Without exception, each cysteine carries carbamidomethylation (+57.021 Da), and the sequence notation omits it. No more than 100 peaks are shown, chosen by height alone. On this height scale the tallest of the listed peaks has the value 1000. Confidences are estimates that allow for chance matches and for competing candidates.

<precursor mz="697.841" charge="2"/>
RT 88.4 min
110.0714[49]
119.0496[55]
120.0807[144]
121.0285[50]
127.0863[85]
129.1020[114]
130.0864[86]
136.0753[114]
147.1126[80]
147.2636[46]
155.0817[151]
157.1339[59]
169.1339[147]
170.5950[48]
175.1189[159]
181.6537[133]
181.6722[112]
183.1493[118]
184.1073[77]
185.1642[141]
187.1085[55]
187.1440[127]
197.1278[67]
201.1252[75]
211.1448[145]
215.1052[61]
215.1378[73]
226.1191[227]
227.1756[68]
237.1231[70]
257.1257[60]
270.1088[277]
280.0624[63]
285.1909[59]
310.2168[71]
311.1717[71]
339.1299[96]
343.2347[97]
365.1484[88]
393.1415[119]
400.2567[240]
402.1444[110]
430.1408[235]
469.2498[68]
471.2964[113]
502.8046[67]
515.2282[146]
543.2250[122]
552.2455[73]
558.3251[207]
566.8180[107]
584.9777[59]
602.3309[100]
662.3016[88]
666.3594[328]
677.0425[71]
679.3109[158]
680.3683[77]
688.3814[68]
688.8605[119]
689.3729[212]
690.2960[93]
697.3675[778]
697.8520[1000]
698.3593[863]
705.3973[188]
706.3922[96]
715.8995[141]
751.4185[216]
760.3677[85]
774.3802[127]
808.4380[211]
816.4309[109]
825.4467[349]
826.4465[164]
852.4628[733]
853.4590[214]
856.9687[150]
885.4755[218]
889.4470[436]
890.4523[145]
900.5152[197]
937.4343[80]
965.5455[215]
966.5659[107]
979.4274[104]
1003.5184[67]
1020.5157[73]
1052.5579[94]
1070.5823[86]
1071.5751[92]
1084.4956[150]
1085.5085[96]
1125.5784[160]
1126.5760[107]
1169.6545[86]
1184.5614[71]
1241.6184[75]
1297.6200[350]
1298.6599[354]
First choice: PGDCIFFSAGPVK
Probability: 0.99
Mods: only the fixed ones
Formula: C64H95N15O18S
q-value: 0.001
From protein: Aspartate--tRNA(Asp/Asn) ligase (aspS, P9WFW3)
Measured neutral mass: 1393.667 Da
Residues whose order the peaks leave open: P11-V12
Peaks accounted for:
y8 852.46
y12 1297.62
b3 270.11
y4 400.26
b4 430.14
internal-AGP 226.12
y9 965.55
y8 iso1 853.46
y6 558.33
y7 705.40
y10 1125.58
b2 155.08
a5 515.23
imm(F) 120.08
b5 543.23
y1-H2O 129.10
y5 471.30
a4 402.14
y10 iso1 1126.58
y3 343.23
b6 690.30
a6 662.30
y1-NH3 130.09
a2 127.09
y1 147.11

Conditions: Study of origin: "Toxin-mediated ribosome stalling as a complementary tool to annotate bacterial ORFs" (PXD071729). The specimen is from Mycobacterium tuberculosis H37Rv. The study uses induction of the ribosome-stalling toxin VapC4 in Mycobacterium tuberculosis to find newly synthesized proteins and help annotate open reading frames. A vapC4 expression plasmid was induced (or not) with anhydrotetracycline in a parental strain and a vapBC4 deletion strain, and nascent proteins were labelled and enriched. Enzymatic digestion was performed using trypsin. Which instrument? Orbitrap Eclipse.